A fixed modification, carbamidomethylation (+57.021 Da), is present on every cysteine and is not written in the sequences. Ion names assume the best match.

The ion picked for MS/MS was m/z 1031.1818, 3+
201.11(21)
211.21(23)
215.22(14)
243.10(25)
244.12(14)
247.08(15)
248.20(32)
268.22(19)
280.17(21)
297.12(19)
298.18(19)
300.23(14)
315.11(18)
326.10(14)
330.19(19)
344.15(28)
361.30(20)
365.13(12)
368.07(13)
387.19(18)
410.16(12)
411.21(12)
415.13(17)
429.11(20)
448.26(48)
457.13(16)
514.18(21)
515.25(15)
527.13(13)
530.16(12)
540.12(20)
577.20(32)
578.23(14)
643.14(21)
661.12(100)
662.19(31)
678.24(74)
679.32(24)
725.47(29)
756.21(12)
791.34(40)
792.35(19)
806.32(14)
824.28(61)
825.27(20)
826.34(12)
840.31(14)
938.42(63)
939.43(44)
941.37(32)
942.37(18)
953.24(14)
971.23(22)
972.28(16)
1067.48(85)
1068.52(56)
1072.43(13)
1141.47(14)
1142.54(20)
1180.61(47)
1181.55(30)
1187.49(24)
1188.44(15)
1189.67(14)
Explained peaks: b2 = 247.08; y2 = 248.20; b3-H2O = 326.10; b3 or y3-NH3 = 344.15; y3 = 361.30; y4 = 448.26; b4 = 457.13; b5 = 514.18; y5 = 577.20; y5 M+1 = 578.23; b6 = 661.12; b6 M+1 = 662.19; y6 = 678.24; y6 M+1 = 679.32; y7 = 791.34; y7 M+1 = 792.35; b7-H2O = 806.32; b7 = 824.28; b7 M+1 = 825.27; y8 = 938.42; y8 M+1 = 939.43; y17 2+ or b8-H2O = 953.24; b8 = 971.23; b8 M+1 = 972.28; y9 = 1067.48; y9 M+1 = 1068.52; b9 = 1072.43; y10 = 1180.61; y10 M+1 = 1181.55; b10 = 1187.49; b10 M+1 = 1188.44
Putative peptide: MDPIGFYFTDPISLEGQLEFITESLTK, 99%
Monoisotopic mass: 3090.5148 Da | Explained intensity: 65% | Bond coverage: 17 of 26 | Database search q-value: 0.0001

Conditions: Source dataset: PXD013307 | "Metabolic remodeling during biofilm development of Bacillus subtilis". In terms of species, the sample is from Bacillus subtilis subsp. subtilis NCIB 3610 = ATCC 6051 = DSM 10. Conditions of this sample: strain: NCIB 3610; material: pellicle biofilm cells; time: 32 h. Proteolysis was carried out with trypsin. Peptides were fragmented with HCD. Fragment masses are of low resolution, good to about 0.5 m/z.